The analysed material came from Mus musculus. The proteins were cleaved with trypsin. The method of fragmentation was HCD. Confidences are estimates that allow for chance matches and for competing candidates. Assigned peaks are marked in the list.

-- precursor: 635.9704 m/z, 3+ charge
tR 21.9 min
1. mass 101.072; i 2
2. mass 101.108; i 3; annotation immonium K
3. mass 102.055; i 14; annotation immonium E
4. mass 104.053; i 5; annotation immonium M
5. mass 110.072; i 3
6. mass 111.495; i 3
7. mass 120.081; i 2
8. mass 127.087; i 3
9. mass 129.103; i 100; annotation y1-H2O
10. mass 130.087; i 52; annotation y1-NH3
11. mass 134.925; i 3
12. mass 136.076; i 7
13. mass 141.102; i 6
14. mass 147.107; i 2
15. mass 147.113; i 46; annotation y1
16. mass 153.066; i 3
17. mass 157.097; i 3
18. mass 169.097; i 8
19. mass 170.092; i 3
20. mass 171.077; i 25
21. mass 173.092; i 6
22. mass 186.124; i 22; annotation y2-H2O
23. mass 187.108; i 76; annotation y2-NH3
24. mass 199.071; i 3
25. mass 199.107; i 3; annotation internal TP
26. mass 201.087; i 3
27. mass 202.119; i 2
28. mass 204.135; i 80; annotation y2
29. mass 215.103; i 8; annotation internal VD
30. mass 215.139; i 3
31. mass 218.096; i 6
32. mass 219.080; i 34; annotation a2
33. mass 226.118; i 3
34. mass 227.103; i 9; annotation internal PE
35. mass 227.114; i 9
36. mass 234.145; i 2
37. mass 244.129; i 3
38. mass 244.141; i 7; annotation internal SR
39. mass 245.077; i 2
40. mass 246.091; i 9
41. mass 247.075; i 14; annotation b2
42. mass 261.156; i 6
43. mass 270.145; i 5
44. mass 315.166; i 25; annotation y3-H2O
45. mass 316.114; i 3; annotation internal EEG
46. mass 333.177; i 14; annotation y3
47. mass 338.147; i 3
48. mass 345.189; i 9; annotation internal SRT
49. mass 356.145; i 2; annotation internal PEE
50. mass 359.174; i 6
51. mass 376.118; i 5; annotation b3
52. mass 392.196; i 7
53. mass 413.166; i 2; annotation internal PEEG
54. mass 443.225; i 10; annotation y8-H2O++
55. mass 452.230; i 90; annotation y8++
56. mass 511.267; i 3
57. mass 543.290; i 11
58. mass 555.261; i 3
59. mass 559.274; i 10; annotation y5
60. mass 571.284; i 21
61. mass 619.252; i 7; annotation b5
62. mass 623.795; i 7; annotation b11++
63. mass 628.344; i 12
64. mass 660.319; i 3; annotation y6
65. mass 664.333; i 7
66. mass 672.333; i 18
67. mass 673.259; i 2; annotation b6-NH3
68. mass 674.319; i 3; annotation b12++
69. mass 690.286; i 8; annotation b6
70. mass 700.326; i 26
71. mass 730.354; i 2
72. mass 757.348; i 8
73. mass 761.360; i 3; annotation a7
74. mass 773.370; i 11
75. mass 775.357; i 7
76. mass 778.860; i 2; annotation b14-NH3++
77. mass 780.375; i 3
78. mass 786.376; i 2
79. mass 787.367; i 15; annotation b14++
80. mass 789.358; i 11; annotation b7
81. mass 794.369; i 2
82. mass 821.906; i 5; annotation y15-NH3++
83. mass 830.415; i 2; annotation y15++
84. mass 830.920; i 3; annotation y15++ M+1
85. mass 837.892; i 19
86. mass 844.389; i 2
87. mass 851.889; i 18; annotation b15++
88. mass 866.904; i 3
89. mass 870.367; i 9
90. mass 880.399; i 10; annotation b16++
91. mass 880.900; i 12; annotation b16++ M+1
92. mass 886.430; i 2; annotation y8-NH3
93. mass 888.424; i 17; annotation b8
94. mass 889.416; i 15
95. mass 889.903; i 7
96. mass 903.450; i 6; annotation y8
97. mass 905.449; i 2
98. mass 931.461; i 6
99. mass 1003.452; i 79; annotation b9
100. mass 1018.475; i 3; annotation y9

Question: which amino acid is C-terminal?
Lysine, K.

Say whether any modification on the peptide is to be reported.
No reportable modification.

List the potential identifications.
DMESRAVVDSRTPEEGK
Confidence: 99%
Close rivals: none close